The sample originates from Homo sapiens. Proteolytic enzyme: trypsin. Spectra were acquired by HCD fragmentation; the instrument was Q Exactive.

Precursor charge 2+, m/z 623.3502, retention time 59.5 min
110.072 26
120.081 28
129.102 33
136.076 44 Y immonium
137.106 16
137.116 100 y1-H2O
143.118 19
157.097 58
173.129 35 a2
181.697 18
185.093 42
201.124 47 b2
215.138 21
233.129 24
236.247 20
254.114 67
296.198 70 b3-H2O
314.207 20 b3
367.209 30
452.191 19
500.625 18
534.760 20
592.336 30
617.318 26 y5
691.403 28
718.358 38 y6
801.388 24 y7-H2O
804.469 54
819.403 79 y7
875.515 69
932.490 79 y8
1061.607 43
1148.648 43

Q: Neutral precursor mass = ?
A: First m/z − 1.00728, then × 2: 1244.686 Da.

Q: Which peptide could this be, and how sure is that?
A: ISILTTYNGQK(+8.01) [0.99]

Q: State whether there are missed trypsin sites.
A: None present.

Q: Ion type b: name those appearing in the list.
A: b2 and b3.